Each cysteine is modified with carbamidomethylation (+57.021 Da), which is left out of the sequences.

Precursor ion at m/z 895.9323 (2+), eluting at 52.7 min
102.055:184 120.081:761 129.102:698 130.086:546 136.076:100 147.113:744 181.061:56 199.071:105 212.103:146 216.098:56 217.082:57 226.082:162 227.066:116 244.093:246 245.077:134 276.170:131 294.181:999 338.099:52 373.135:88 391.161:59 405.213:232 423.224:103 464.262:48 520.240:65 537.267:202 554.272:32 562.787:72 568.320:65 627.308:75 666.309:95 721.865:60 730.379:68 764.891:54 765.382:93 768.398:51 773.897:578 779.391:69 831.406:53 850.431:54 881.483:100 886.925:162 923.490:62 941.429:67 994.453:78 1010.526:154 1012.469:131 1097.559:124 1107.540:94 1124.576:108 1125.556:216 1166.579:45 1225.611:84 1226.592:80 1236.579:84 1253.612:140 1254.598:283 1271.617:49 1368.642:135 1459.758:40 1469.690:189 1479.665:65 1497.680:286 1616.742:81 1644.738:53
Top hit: EDSPNLREALENEFK (confident)
Modifications: none
Chemical formula: C76H119N21O29
Theoretical neutral mass: 1789.8483 Da
Precursor mass error: +1.0 ppm
Bond coverage: 10 of 14
From protein: Glutathione S-transferase omega-1 (Gsto1, O09131)
Residues: 137-151
Observed mass: 1789.850 Da
Peak annotations:
102.055,a1
120.081,immonium F
129.102,y1-H2O
130.086,y1-NH3
147.113,y1
212.103,internal-PN
216.098,internal-EN-CO
217.082,a2
226.082,internal-EN-H2O
227.066,b2-H2O
244.093,internal-EN
245.077,b2
276.170,y2-H2O
294.181,y2
373.135,internal-ENE
391.161,internal-NEF
405.213,y3-H2O
423.224,y3
520.240,y4-NH3
537.267,y4
554.272,b10-H2O 2+
666.309,y5
721.865,y12-NH3 2+
730.379,y12 2+
764.891,y13-H2O 2+
765.382,y13-NH3 2+
773.897,y13 2+
779.391,y6
831.406,y14 2+
850.431,y7
886.925,precursor-H2O 2+
941.429,b8
994.453,b9-H2O
1012.469,b9
1097.559,a10
1107.540,b10-H2O
1125.556,b10
1236.579,b11-H2O
1254.598,b11
1368.642,b12
1459.758,y12
1469.690,a13
1479.665,b13-H2O
1497.680,b13
1644.738,b14

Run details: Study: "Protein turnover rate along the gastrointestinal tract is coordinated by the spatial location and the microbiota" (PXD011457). In terms of species, the sample is from Mus musculus. Conditions of this sample: treatment: germ-free. Peptides were generated by digestion with trypsin. Fragment ions were generated by HCD.